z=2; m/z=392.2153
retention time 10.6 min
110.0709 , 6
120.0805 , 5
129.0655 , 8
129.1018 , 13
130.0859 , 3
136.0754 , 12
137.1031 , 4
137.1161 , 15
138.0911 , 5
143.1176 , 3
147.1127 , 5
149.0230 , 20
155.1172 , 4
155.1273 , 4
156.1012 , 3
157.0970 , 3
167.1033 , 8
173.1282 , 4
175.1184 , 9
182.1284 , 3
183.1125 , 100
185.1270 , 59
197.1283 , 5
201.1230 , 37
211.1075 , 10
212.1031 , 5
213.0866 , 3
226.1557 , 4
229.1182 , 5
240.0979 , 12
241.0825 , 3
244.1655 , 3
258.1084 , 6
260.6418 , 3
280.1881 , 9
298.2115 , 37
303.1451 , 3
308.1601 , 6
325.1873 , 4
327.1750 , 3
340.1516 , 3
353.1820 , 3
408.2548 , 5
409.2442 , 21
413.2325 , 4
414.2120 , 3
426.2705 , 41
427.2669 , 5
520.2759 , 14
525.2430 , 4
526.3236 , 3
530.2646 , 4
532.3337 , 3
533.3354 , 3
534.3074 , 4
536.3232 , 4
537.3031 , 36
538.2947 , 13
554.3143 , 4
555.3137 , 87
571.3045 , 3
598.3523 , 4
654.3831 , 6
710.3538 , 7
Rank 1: EVAALDR[Label:13C(6)15N(4)]
Reliability: 90%
Chemical formula: C26[13C]6H56N6[15N]4O12 | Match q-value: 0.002 | Taxon: Homo sapiens
Fragment ions: {"y1": 185.1270, "a2": 201.1230, "b2-H2O": 211.1075, "b2": 229.1182, "b4-H2O": 353.1820, "y3": 413.2325, "y5-H2O": 537.3031, "y5-NH3": 538.2947, "y5": 555.3137, "y6": 654.3831}

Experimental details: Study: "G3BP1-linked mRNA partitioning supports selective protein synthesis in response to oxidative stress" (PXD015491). Sample organism: Homo sapiens. Sample details: strain: PC-3; material: cells; extract: streptavidin pull-down of APEX-biotinylated proteins; silac mix: light empty-vector APEX control and heavy APEX-G3BP1. The digestion used trypsin. Instrument: Orbitrap Fusion Lumos (fragmentation by HCD).